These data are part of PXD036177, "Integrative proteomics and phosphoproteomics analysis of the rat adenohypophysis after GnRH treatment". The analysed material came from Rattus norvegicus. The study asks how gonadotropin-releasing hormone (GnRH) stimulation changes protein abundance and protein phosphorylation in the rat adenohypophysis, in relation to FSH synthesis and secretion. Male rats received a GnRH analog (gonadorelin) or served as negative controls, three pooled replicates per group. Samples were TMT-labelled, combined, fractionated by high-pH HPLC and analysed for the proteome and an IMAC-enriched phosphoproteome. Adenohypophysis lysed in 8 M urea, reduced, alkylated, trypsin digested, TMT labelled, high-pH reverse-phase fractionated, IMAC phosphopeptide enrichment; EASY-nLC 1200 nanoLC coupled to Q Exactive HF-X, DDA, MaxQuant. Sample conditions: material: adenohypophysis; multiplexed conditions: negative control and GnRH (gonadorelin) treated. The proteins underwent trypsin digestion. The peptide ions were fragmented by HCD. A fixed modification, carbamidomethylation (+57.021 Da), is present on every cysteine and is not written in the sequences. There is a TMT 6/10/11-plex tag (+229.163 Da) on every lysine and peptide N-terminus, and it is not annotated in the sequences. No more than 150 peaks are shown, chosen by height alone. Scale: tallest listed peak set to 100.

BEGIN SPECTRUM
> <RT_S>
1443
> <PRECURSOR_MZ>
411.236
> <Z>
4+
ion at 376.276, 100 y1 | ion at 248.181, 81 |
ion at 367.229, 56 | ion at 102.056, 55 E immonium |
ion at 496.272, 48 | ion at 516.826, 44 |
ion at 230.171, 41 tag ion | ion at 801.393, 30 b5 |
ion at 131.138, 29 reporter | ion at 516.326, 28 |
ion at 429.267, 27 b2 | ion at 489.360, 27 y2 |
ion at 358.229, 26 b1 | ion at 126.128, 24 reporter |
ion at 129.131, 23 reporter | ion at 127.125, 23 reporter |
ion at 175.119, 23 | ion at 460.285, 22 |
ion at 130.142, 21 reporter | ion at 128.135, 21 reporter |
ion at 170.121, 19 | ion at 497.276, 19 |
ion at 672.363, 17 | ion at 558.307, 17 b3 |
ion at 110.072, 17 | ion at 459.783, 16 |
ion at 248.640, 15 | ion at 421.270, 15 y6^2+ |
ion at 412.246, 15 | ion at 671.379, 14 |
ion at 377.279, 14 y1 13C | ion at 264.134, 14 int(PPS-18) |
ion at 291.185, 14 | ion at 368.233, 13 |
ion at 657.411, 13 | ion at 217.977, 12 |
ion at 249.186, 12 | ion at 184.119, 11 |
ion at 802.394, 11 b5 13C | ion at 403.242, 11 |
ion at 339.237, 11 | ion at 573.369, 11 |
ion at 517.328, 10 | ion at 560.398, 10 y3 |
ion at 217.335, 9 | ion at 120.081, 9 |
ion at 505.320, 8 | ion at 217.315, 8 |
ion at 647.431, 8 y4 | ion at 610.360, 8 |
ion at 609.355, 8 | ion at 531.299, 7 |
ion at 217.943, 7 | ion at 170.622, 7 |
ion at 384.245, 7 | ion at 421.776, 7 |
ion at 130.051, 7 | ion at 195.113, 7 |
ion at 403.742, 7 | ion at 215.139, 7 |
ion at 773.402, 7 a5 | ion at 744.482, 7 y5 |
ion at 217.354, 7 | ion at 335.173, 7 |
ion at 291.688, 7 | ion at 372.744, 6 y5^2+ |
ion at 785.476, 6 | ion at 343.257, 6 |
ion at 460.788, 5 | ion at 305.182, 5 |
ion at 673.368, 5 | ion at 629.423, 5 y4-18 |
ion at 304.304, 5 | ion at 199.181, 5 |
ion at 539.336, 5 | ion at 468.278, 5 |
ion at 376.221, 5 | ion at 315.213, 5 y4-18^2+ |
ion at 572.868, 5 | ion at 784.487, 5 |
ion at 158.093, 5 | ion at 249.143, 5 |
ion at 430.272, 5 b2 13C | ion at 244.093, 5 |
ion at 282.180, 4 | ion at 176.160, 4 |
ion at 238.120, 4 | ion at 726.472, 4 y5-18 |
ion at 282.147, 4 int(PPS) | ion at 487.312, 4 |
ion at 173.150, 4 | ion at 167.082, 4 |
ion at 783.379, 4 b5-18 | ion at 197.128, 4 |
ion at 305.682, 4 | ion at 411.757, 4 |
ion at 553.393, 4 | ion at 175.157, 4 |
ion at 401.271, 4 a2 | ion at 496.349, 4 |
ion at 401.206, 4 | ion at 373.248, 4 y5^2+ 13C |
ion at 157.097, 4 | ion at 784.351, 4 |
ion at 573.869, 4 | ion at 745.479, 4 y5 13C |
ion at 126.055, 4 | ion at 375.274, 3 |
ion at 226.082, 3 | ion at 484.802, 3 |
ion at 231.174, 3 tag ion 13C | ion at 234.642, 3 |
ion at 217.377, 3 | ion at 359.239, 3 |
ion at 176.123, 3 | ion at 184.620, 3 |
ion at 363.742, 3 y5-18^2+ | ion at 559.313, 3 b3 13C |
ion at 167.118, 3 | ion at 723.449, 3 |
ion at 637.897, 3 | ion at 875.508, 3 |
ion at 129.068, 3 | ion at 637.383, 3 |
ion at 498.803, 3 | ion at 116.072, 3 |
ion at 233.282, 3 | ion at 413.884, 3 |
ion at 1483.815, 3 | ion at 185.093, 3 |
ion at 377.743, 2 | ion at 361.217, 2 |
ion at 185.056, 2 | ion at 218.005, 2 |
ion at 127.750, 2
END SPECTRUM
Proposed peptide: QAENEPPSALK (99%)
Elemental formula: C66[13C]8H122N16[15N]2O23
Theoretical neutral mass: 1640.9139 Da
Intensity explained: 40%
Cleavages seen: 9 of 10
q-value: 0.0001
Residues whose order the peaks leave open: N4-E5